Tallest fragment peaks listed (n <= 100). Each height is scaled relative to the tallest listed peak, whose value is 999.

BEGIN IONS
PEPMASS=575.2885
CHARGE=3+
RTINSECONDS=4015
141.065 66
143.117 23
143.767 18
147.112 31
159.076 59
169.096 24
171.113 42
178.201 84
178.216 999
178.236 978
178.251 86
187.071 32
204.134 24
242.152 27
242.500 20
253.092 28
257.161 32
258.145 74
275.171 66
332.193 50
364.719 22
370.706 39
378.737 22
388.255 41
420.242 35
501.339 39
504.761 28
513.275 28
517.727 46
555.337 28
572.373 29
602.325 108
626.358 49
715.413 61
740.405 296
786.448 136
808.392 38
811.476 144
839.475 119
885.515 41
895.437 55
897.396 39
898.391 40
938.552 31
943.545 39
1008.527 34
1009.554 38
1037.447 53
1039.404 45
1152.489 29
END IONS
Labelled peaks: 147.112 (y1), 159.076 (a2), 187.071 (b2), 257.161 (y2-18), 258.145 (y2-17), 275.171 (y2), 388.255 (y3), 501.339 (y4), 572.373 (y5), 943.545 (y8), 1039.404 (b9), 1152.489 (b10)
Best match: ADNEDHVEEIALLQK - good
PTMs: none
Molecular formula: C73H118N20O28
Explained intensity: 11%
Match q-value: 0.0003
Measured neutral mass: 1722.844 Da
Residues the ladder does not order: A1-D2, N3-V7
Probably mixed in: RPATSLNVVALGNVGAGK (3+, m/z 575.33): 204.134 (y2), 332.193 (y4), 513.275 (b5), 602.325 (y7), 626.358 (b6), 715.413 (y8), 740.405 (b7), 786.448 (y9), 839.475 (b8), 885.515 (y10)

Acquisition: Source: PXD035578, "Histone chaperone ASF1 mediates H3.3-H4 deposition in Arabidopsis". Taxonomy: Arabidopsis thaliana. Recorded for this sample: strain: Col-0; method: IP-MS, 140 min gradient, Orbitrap. The proteins had been digested by trypsin. Fragmentation type: HCD.